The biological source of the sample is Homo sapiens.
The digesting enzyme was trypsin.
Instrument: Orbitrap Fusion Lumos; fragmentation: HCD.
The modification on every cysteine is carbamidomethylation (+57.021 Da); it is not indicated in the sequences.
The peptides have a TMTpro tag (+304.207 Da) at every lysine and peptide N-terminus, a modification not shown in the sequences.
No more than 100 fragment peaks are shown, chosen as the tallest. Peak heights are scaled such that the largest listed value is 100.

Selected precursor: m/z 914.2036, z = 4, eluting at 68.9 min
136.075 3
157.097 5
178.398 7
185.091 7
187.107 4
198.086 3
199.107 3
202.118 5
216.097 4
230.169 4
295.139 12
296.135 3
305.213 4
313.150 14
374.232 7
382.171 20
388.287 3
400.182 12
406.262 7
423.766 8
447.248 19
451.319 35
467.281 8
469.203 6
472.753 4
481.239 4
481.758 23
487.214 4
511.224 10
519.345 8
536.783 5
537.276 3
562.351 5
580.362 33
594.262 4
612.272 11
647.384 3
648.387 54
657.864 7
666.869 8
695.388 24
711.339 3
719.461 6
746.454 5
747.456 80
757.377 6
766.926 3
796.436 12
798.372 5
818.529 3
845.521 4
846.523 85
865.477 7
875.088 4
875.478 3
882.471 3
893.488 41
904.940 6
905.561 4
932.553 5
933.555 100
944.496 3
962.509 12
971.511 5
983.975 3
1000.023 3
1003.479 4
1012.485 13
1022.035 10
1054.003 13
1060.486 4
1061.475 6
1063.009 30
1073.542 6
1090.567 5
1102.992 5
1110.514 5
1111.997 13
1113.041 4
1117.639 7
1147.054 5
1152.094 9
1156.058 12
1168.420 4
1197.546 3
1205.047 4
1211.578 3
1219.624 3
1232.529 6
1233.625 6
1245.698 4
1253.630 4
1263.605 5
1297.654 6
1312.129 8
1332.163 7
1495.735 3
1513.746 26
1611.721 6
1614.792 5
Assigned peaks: 136.08: imm Y, 157.10: int(SP-CO), 185.09: int(SP), 187.11: int(VS), 198.09: int(SQ-H2O), 199.11: int(TP), 216.10: int(SQ), 295.14: int(PSQ-H2O), 296.14: int(GHT), 305.21: tag ion, 313.15: int(PSQ), 400.18: int(SPSQ), 406.26: b1, 447.25: y5++, 451.32: y1, 481.76: y6-H3PO4++, 519.35: b2, 562.35: y2-H2O, 580.36: y2, 648.39: b3, 695.39: y3, 719.46: a4, 747.46: b4, 757.38: y10-H3PO4++, 796.44: y4, 818.53: a5, 846.52: b5, 875.48: y5-H2O, 893.49: y5, 904.94: y13-H3PO4++, 905.56: a6, 933.56: b6, 962.51: y6-H3PO4, 971.51: b17++, 983.98: y15-H3PO4++, 1012.49: y16-H3PO4++, 1022.04: b18++, 1060.49: y6, 1061.48: y16++, 1063.01: y17-H3PO4++, 1090.57: y7-H3PO4, 1102.99: y17-H2O++, 1112.00: y17++, 1117.64: b8, 1152.09: b20++, 1156.06: y19-H3PO4++, 1205.05: y19++, 1233.63: b21++, 1245.70: b9, 1253.63: y8-H3PO4, 1263.61: y21-H3PO4++, 1297.65: b22++, 1312.13: y22-H3PO4++, 1332.16: b23-H3PO4++, 1513.75: y10-H3PO4, 1611.72: y10, 1614.79: y11-H3PO4
Possible sequences: {"TLEVVSPSQSVTGSAGHTPYYQS(+79.97)PTDEK": "99%"}
Protein: Microtubule-associated protein 1B (MAP1B, P46821)
Residues: 1317-1344
Species: Homo sapiens